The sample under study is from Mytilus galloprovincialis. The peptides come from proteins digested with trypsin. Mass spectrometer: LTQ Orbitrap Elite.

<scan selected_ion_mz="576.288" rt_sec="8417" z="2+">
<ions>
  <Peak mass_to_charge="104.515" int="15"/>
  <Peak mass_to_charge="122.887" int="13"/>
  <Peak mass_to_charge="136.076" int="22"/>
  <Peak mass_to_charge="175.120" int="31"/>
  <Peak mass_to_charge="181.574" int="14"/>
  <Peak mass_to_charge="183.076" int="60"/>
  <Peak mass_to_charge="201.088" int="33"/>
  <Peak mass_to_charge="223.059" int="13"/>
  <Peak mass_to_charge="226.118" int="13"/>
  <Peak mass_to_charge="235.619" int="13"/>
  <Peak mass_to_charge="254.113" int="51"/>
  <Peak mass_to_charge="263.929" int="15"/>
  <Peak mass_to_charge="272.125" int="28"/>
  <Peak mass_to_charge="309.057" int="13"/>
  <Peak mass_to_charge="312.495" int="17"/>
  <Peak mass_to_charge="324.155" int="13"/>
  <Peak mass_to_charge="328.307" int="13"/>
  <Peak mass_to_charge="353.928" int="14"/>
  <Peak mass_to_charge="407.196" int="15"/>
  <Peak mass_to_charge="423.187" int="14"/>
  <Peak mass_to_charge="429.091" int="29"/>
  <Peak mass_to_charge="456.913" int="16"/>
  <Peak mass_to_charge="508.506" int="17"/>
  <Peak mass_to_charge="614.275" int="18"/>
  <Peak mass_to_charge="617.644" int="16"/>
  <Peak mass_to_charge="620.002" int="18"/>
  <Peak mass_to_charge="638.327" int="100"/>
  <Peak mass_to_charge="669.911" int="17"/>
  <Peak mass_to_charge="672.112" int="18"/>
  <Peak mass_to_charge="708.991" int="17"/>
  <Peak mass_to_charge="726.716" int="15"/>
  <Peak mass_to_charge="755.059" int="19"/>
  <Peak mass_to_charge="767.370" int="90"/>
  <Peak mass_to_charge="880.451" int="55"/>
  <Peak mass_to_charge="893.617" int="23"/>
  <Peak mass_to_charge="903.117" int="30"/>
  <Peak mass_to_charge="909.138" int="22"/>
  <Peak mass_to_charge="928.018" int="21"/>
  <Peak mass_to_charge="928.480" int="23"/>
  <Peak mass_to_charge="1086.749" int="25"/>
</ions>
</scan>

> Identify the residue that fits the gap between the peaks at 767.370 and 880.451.
With a residue mass of 113.084, leucine or isoleucine (L/I) matches the gap of 113.081.

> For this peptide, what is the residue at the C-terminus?
R, arginine.

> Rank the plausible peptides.
(+42.01)-ASALESYVNR
Conf.: 0.99

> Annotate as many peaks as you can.
136.076 is imm. Y, 175.120 is y1+, 183.076 is b2-H2O+, 201.088 is b2+, 254.113 is b3-H2O+, 272.125 is b3+, 638.327 is y5+, 767.370 is y6+, 880.451 is y7+